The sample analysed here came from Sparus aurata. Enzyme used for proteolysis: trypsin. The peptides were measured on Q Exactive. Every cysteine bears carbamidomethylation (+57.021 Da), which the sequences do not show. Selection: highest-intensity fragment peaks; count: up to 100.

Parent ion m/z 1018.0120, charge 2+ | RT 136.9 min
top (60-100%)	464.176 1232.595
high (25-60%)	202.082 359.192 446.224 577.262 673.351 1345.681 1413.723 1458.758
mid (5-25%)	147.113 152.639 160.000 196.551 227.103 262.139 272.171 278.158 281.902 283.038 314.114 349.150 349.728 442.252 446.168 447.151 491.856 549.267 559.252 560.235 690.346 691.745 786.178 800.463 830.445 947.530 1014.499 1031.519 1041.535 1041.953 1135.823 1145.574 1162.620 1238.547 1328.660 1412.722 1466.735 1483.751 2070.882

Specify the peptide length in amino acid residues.
The peptide has 18 residues.

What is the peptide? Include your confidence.
NSFDIIISNCVVNLSPDK
Probability correct: 99%
Other contenders: none in contention

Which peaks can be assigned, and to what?
* 1232.595 = y11
* 464.176 = b4
* 1345.681 = y12
* 1458.758 = y13
* 577.262 = b5
* 446.224 = y4
* 359.192 = y3
* 202.082 = b2
* 673.351 = y6
* 549.267 = a5
* 446.168 = b4-18
* 690.346 = b6
* 447.151 = b4-17
* 560.235 = b5-17
* 559.252 = b5-18
* 262.139 = y2
* 1328.660 = y12-17
* 1031.519 = y9
* 349.150 = b3
* 1014.499 = y9-17
* 147.113 = y1

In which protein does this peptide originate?
Arsenite methyltransferase (AS3MT, A0A671TWS0), residues 190 to 207.

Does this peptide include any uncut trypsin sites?
It has none.

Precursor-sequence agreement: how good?
theoretical_mz=1018.0119; error=+0.1 ppm.